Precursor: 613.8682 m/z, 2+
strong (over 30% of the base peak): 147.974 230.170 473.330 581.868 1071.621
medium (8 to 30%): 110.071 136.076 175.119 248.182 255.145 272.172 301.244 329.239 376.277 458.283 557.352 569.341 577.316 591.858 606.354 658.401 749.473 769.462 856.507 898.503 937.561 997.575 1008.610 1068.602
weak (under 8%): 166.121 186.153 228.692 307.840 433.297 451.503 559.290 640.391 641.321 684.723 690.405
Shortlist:
  [TMT6plex]-VEVTPTVPR [99%]
PTMs: a TMT 6/10/11-plex tag on the N-terminus; Molecular formula: C52[13C]4H96N13[15N]O16; Calculated mass: 1225.7233 Da; Matched intensity: 33%; Bonds covered: 7 of 8; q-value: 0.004; Source protein: Origin recognition complex subunit 2 (HYCC2, A0A8C0RIW2); Protein positions: 303-311; Observed mass: 1225.722 Da; Stretches of unproven order: P5-T6
Identified fragments: 175.119 (y1), 230.170 (whole tag), 255.145 (y2-NH3), 272.172 (y2), 301.244 (a1), 329.239 (b1), 458.283 (b2), 557.352 (b3), 569.341 (y5), 640.391 (b4-H2O), 658.401 (b4), 769.462 (y7), 856.507 (b6), 898.503 (y8), 937.561 (b7-H2O)

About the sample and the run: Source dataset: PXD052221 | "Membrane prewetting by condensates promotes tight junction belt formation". The sample was obtained from Canis lupus familiaris. Experimental condition: strain: MDCK-II. Protease: trypsin. The peptides were measured on Orbitrap Fusion Lumos.